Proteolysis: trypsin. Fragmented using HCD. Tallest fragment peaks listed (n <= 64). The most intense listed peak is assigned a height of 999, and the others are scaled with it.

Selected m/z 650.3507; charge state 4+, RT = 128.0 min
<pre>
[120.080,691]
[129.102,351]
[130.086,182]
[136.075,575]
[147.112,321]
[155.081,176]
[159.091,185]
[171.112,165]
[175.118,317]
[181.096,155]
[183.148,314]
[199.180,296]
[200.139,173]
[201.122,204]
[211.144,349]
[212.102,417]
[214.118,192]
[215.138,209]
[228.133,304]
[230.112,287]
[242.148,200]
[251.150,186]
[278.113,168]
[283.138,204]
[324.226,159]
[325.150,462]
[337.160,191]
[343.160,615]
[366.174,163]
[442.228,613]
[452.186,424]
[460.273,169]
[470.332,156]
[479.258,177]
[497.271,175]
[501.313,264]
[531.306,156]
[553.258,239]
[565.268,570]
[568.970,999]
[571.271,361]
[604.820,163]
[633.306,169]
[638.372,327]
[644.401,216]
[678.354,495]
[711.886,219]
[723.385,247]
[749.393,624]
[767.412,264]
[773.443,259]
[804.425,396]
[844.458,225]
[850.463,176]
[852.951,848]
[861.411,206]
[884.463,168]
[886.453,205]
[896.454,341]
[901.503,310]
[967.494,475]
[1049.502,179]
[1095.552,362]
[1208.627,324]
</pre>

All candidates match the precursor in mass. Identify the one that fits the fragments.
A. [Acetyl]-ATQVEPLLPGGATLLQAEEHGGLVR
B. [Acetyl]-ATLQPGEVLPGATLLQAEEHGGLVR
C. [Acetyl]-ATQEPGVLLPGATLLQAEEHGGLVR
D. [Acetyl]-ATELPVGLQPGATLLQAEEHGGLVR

Select A ([Acetyl]-ATQVEPLLPGGATLLQAEEHGGLVR). Matched b and y ions stand at 16 for A, 10 for B, 11 for C and 10 for D.

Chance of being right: 0.99
Labelled peaks: internal PG 155.08, internal GL 171.11, y1 175.12, internal PL-28 183.15, internal QV-28 200.14, internal PL 211.14, internal PGG 212.10, internal TL 215.14, internal QV 228.13, internal TQ 230.11, internal LQ 242.15, internal PGGA 283.14, internal PLL 324.23, b3-18 325.15, b3 343.16, b4 442.23, internal PGGATL 497.27, y5 501.31, b5-18 553.26, y17^3 568.97, b5 571.27, y11^2 604.82, y6 638.37, y13^2 711.89, y7 767.41, y16^2 804.43, y17^2 852.95, y8 896.45, y9 967.49, y10 1095.55, y11 1208.63